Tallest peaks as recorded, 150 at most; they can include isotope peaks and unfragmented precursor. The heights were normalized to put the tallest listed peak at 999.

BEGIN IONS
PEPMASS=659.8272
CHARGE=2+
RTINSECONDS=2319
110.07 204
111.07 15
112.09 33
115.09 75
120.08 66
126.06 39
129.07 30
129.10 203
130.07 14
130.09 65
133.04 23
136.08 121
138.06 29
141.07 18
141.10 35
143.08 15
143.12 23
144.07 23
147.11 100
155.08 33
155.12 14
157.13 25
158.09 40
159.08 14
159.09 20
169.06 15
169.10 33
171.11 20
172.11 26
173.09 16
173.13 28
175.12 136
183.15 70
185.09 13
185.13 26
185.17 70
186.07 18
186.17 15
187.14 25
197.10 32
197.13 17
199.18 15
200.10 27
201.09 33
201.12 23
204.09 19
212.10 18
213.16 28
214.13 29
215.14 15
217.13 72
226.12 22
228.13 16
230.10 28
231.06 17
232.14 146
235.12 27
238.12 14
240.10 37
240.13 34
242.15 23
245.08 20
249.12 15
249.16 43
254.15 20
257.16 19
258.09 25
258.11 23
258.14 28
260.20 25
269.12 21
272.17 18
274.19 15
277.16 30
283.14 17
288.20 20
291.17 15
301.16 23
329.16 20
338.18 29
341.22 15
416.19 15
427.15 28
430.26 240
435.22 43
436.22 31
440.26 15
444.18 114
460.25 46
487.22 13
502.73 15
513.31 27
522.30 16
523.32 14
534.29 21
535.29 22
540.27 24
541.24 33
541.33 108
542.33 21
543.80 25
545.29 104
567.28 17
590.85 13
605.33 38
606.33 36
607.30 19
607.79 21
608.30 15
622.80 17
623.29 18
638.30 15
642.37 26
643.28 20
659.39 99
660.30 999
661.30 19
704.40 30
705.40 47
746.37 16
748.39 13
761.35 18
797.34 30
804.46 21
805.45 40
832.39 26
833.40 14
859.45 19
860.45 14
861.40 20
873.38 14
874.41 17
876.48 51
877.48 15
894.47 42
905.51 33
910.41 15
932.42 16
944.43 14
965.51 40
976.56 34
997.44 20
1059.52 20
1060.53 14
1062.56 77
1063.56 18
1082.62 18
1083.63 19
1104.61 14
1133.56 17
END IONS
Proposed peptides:
* ANPC[Carbamidomethyl]AYTPPSLK | 0.90
Modifications: carbamidomethylation on C4 | Elemental formula: C58H91N15O18S | Calculated monoisotopic mass: 1317.6387 Da | Explained intensity: 15% | Neutral mass: 1317.640 Da | Order taken from the database: A1-N2, Y6-T7, P8-S10
Identified fragments: 129.10 y1-H2O; 130.09 y1-NH3; 133.04 imm(C(cam)); 136.08 imm(Y); 147.11 y1; 158.09 a2; 169.06 b2-NH3; 260.20 y2; 283.14 b3; 523.32 y5-H2O; 541.33 y5; 567.28 y10++; 805.45 y7; 859.45 y8-NH3; 860.45 y8-NH3 M+1; 876.48 y8; 1133.56 y10
Probable co-eluting peptide: VLQATVVAVGSGSK [z=2] - 213.16 b2; 291.17 y3; 341.22 b3; 435.22 y5; 534.29 y6; 605.33 y7; 704.40 y8; 1082.62 b12

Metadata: The sample is from Oryctolagus cuniculus. Brain-derived extracellular vesicles were isolated from young rabbits with tuberculous meningitis (Mycobacterium tuberculosis infection) and from age-matched uninfected controls. Label-free proteomics compared the EV protein content between infected and uninfected animals, with 5 animals per group. Brain tissue EVs isolated by differential centrifugation and size exclusion chromatography; SDS solubilization, trypsin/LysC digestion, C18 desalting; nanoLC-MS/MS on Orbitrap Exploris 240, 110 min gradient, label-free. Experimental condition: material: brain-derived extracellular vesicles. Digestion: trypsin. Mass spectrometer: Orbitrap Exploris 240.